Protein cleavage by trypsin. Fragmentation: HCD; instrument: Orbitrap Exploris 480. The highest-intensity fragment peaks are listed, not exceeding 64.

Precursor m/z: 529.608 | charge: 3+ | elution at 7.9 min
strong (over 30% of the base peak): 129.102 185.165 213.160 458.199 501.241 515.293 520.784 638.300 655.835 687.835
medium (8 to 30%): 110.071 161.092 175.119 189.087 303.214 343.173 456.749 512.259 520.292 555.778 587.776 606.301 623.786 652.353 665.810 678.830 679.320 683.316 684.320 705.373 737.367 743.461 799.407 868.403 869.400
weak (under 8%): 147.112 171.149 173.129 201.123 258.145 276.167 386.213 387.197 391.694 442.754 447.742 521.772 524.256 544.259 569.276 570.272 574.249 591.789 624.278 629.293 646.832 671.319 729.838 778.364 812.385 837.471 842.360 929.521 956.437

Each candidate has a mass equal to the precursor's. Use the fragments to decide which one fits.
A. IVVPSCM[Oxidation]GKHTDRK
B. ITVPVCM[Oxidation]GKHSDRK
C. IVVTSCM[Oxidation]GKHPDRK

Best fit: C
Number of matched b and y ions: 6 for A, 3 for B and 11 for C.

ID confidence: high
Fragment ions:
110.071 → immonium H
129.102 → y1-18
147.112 → y1
185.165 → a2
213.160 → b2
303.214 → y2
512.259 → y9-64(2+)
515.293 → y4
544.259 → y9(2+)
555.778 → y10-64(2+)
587.776 → y10(2+)
606.301 → y11-64(2+)
629.293 → y11-18(2+)
638.300 → y11(2+)
652.353 → y5
655.835 → y12-64(2+)
678.830 → y12-18(2+)
679.320 → y12-17(2+)
687.835 → y12(2+)
705.373 → y13-64(2+)
737.367 → y13(2+)
837.471 → y7